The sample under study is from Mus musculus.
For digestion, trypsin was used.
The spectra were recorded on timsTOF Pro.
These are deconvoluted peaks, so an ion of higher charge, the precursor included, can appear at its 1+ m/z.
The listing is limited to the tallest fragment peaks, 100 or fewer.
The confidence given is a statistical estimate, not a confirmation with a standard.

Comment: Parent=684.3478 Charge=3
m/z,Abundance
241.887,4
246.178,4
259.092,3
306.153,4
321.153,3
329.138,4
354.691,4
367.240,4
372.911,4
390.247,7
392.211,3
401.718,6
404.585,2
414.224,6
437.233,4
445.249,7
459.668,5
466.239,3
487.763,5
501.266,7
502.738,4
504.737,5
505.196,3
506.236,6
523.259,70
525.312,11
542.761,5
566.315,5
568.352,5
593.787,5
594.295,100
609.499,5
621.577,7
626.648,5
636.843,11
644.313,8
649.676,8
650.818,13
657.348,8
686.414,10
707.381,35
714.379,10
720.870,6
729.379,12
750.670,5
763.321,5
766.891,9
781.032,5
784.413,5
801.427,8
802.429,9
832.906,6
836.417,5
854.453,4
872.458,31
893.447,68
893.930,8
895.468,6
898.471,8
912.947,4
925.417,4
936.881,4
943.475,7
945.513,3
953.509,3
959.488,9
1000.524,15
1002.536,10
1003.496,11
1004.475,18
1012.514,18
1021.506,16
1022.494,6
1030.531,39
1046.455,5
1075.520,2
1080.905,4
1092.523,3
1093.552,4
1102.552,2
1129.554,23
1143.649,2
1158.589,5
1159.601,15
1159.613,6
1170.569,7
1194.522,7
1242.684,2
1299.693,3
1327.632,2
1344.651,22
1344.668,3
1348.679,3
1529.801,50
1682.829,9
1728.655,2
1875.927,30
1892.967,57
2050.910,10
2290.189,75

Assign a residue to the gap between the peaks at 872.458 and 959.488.
The two peaks differ by 87.030; this matches serine (S), residue mass 87.032.

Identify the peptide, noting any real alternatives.
SAPIRPSYSAQEGLAGYQR [99%]

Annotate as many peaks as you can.
y3: 466.24
y4: 523.26
y5: 594.30
y6: 707.38
y8: 893.45
y9: 1021.51
y10: 1092.52
y15: 1682.83
y16^2: 898.47
y17: 1892.97
b5: 525.31
b8: 872.46
b9: 959.49
b10: 1030.53
b11: 1158.59
b12^2: 644.31
b13: 1344.65
b14^2: 729.38
y4-NH3: 506.24
y9-H2O: 1003.50
y9-NH3: 1004.48
y9-NH3^2: 502.74
y10-NH3: 1075.52
y15-H2O^2: 832.91
y17-NH3: 1875.93
b8-H2O: 854.45
b10-H2O: 1012.51
b13-NH3: 1327.63
b14-NH3^2: 720.87
a10: 1002.54

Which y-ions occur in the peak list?
y3, y4, y5, y6, y8, y9, y10, y15, y16 and y17.

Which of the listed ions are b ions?
b5, b8, b9, b10, b11, b12, b13 and b14.